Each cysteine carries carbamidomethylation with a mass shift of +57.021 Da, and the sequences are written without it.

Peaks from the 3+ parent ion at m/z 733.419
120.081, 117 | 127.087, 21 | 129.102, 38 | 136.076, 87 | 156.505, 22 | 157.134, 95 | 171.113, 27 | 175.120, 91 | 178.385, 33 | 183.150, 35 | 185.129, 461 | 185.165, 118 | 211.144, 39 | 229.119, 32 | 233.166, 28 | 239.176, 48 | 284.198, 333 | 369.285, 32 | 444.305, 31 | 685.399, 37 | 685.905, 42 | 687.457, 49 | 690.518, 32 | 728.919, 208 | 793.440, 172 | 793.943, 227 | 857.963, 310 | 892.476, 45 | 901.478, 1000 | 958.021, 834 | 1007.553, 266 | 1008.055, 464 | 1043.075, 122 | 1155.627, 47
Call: LAVLSEESAALLELWELRR (very high)
Modifications: none
Molecular formula: C99H164N26O30
Bond coverage: 10 of 18
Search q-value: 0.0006
Measured neutral mass: 2197.235 Da
Order not fixed by the main ion series: A9-E16, L17-R18
Marked peaks:
157.13 a2
171.11 int. AV
175.12 y1
185.13 b2
284.20 b3
444.31 y3
685.40 y11^2+
685.91 y11^2+ M+1
728.92 y12^2+
793.44 y13^2+
793.94 y13^2+ M+1
857.96 y14^2+
892.48 y15-18^2+
901.48 y15^2+
958.02 y16^2+
1007.55 y17^2+
1008.06 y17^2+ M+1
1043.08 y18^2+

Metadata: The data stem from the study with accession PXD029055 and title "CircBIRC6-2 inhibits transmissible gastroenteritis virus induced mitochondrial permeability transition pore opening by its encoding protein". The sample analysed here came from Sus scrofa domesticus. Porcine IPEC-J2 cells overexpressing Flag-tagged BIRC6-236aa were infected with the virus. Lysates were immunoprecipitated with anti-Flag or control IgG in two replicates to identify interacting proteins, and one run analysed BIRC6-236aa peptides. IPEC-J2 cells transfected with Flag-BIRC6-236aa for 48 h, then infected with TGEV at 1 MOI for 12 h. Lysates immunoprecipitated with anti-Flag or IgG on protein A/G agarose, run on SDS-PAGE, trypsin digested, nanoLC-MS/MS on Orbitrap (DDA). Sample details: strain: IPEC-J2; material: cells; genotype: overexpression of Flag-BIRC6-236aa; treatment: TGEV infection; dose: 1 MOI; time: 12 h after infection; extract: anti-Flag immunoprecipitate. Proteins were proteolysed with trypsin. Spectra from Orbitrap Fusion Lumos, fragmentation method HCD.